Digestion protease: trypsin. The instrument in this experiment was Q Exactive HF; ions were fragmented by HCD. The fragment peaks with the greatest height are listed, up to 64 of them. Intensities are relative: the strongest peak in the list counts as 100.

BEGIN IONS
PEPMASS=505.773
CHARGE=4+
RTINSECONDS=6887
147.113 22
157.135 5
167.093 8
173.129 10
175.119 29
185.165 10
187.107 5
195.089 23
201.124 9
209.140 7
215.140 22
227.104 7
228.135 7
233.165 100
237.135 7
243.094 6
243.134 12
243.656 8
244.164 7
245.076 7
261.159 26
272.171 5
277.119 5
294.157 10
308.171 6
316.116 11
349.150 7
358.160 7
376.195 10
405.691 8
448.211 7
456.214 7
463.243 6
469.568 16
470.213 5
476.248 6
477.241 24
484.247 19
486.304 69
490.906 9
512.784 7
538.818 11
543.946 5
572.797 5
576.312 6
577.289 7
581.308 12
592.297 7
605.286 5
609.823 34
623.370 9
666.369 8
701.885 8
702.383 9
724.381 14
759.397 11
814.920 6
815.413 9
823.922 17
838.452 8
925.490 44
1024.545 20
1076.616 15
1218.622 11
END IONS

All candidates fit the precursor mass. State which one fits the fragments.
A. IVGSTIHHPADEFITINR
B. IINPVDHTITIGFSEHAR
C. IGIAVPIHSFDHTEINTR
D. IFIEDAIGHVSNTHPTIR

Final answer: D, IFIEDAIGHVSNTHPTIR. Series b and y, matched ions: 2 for A, 1 for B, 3 for C and 17 for D.

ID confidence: 99%
Fragment matches: 233.165 (a2); 486.304 (y4); 925.490 (y8); 609.823 (y11²⁺); 175.119 (y1); 261.159 (b2); 195.089 (int. GH); 215.140 (int. TI); 1024.545 (y9); 823.922 (y15²⁺); 243.134 (int. IE); 581.308 (y10²⁺); 759.397 (y14²⁺); 316.116 (int. EDA); 1218.622 (y11); 294.157 (int. GHV); 702.383 (y13²⁺+i); 815.413 (y15-NH3²⁺); 623.370 (y5); 167.093 (int. GH-CO); 701.885 (y13²⁺); 838.452 (y7); 243.656 (y4²⁺); 666.369 (y12²⁺); 512.784 (y9²⁺); 237.135 (int. HV); 358.160 (int. IED); 209.140 (int. HV-CO); 245.076 (int. ED); 814.920 (y15-H2O²⁺); 308.171 (int. IGH); 463.243 (y8²⁺); 572.797 (y10-NH3²⁺); 187.107 (int. VS)